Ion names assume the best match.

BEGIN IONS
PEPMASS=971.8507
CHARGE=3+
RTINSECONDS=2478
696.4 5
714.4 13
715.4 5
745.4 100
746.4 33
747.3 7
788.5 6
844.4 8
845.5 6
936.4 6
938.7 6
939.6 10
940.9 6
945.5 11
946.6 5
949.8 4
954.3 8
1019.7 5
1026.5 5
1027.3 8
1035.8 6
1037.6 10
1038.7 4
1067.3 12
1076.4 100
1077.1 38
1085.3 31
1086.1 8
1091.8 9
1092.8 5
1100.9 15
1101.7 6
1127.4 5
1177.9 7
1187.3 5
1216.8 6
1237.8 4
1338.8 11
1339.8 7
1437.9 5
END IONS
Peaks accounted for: y6+ at 745.4; y7+ +V at 844.4; y8+ +T at 945.5; y14++ at 788.5; y20++ at 1100.9; b8+ at 714.4; b11+ +PLI at 1037.6; b13+ +SL at 1237.8; b14+ +T at 1338.8; b22++ at 1085.3; y20-H2O++ at 1091.8; b8-H2O+ at 696.4; b11-H2O+ at 1019.7; b22-H2O++ at 1076.4; b8+ isotope at 715.4; y6+ isotope at 746.4; y8+ isotope at 946.6; b11+ isotope at 1038.7; b14+ isotope at 1339.8
Best hit: GQLGSVTAPLISLTPVDFTATVPC[Carbamidomethyl]DVVR [high]
Mods: carbamidomethylation on C24
Chemical formula: C129H213N33O41S
Calculated mass: 2912.5317 Da
Explained intensity: 69%
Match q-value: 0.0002
Organism: Mycobacterium tuberculosis
Neutral mass: 2912.530 Da

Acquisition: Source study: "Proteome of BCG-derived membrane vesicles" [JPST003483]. The sample was obtained from Mycobacterium tuberculosis variant bovis BCG. Sample conditions: strain: BCG; material: membrane vesicles; extract: SDS-PAGE in-gel tryptic digest. Enzyme: trypsin. What were the spectra measured on? LTQ Orbitrap Velos Pro. Fragment m/z values are accurate only to about 0.5.